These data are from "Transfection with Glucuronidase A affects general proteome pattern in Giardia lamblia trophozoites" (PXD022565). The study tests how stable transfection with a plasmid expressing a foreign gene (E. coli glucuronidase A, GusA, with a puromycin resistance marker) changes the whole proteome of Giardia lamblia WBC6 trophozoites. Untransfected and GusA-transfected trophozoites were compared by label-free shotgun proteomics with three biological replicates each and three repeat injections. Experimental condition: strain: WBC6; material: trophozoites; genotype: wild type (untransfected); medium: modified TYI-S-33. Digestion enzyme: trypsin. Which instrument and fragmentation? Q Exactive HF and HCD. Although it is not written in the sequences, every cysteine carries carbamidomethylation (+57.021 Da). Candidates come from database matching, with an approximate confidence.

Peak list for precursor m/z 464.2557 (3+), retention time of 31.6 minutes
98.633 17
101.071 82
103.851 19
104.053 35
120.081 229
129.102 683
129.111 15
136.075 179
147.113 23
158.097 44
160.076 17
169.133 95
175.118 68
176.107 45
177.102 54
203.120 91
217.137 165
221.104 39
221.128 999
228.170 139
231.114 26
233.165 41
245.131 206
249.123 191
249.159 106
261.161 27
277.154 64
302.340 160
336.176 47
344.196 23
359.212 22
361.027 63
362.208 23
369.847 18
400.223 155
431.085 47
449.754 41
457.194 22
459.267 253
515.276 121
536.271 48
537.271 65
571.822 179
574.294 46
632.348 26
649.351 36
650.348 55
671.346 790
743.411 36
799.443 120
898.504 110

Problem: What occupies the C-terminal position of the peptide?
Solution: R, that is, arginine.

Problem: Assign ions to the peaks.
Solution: y1 at 175.118, y4 at 459.267, y5 at 574.294, y6 at 671.346, y6++ at 336.176, y7 at 799.443, y7++ at 400.223, y8 at 898.504, y8++ at 449.754, y9++ at 515.276, y10++ at 571.822, b2 at 249.123, b3 at 362.208, b2-H2O at 231.114, b3-H2O at 344.196, b10-NH3++ at 536.271, a2 at 221.128, internal LM-CO at 217.137, internal VK at 228.170, internal FL-CO at 233.165, internal LM at 245.131, internal FL at 261.161, internal MVK at 359.212, imm Q at 101.071, imm M at 104.053, imm F at 120.081

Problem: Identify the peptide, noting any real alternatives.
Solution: TFLMVKPDGVQR - 99%

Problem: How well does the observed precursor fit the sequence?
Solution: Calculated m/z 464.2552 implies an error of +1.0 ppm.

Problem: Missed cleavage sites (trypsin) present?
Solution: Missed cleavages: none.